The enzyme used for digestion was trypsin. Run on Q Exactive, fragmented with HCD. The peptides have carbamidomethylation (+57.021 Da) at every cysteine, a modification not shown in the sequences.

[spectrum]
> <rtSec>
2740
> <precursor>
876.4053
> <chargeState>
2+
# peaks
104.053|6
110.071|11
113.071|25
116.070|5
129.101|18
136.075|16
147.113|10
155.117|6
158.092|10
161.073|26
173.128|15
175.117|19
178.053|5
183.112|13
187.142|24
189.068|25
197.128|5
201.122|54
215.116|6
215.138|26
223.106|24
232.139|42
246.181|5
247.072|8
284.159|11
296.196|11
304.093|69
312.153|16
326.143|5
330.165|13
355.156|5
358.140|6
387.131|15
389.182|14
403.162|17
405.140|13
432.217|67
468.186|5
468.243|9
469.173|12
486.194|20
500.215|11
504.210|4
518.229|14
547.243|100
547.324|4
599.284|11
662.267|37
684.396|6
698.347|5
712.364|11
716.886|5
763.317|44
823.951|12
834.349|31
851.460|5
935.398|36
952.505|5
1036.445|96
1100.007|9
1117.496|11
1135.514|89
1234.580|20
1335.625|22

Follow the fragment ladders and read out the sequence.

Given a precursor m/z of 876.4053 and a charge of 2+, the neutral mass equals 1750.796 Da.

y ladder (C-terminus first), start = water + proton (19.018):
y1 175.117: +156.099 = R
y2 232.139: +57.022 = G
y4 432.217: +200.078 = maybe A + E; order not shown
y5 547.243: +115.026 = D
y6 662.267: +115.024 = tentatively D
y7 763.317: +101.050 = T
y8 834.349: +71.032 = A
y9 935.398: +101.049 = T
y10 1036.445: +101.047 = T
y11 1135.514: +99.069 = V
y12 1234.580: +99.066 = V
y13 1335.625: +101.045 = T
Beyond the last y ion, up to the whole peptide (MH+): 416.18 = residues left unassigned

Start at 1.007 (a proton) and follow the b series from the N-terminus:
b2 189.068: +188.061 = maybe G + M, or S + T; order not shown
b3 304.093: +115.025 = D

The complement of y 1335.625 lies 113.09 from b 304.093: L/I

Combined: [gap 188.061]DLTVVTTAT[gap 115.024]D[gap 200.078]GR. These steps give only the mass of each gap. L is written for L/I.

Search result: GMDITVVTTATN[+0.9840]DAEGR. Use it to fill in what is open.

GM weighs 188.062, for the gap of 188.061.
N[+0.9840] weighs 115.027, for the gap of 115.024.
AE weighs 200.080, for the gap of 200.078.
The peptide's calculated mass is 1750.804 Da.

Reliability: 0.99
Peak annotations:
m/z 104.053: immonium M
m/z 158.092: y1-NH3
m/z 161.073: a2
m/z 173.128: internal-TV-CO
m/z 175.117: y1
m/z 183.112: internal-TV-H2O
m/z 187.142: internal-IT-CO
m/z 189.068: b2
m/z 197.128: internal-IT-H2O
m/z 201.122: internal-TV
m/z 215.138: internal-IT
m/z 232.139: y2
m/z 247.072: internal-MD
m/z 304.093: b3
m/z 312.153: internal-DIT-H2O
m/z 330.165: internal-DIT
m/z 432.217: y4
m/z 500.215: b5-H2O
m/z 547.243: y5
m/z 599.284: b6-H2O
m/z 662.267: y6
m/z 698.347: b7-H2O
m/z 763.317: y7
m/z 834.349: y8
m/z 935.398: y9
m/z 1036.445: y10
m/z 1117.496: y11-H2O
m/z 1135.514: y11
m/z 1234.580: y12
m/z 1335.625: y13